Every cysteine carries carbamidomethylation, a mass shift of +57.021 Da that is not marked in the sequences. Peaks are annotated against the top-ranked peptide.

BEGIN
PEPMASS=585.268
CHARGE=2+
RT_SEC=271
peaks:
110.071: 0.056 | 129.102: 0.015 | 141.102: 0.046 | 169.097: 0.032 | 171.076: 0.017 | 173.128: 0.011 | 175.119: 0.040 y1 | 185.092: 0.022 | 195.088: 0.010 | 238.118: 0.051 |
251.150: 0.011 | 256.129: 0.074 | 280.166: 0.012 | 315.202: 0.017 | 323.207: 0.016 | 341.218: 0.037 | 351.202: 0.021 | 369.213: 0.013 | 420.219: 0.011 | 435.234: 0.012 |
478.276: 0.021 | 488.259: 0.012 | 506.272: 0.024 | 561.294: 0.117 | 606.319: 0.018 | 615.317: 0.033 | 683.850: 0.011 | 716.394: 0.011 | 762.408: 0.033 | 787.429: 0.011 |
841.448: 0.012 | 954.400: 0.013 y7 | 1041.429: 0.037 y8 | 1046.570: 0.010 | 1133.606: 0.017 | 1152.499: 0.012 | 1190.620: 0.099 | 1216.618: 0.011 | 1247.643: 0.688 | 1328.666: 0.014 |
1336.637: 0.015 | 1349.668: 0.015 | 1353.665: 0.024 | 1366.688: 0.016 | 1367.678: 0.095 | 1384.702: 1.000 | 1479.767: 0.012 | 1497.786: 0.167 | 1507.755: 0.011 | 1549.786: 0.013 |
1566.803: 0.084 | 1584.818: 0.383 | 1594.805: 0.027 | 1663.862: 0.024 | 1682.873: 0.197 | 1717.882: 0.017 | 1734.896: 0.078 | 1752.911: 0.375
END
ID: KSNMEFEER [probable, 90%]
Modified residues: none
Elemental formula: C48H76N14O18S
Neutral mass: 1168.521 Da
Stretches of unproven order: N3-E8

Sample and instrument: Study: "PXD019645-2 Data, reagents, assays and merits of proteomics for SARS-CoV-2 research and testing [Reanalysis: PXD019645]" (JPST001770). Protein cleavage by trypsin. MS instrument: Orbitrap Fusion Lumos.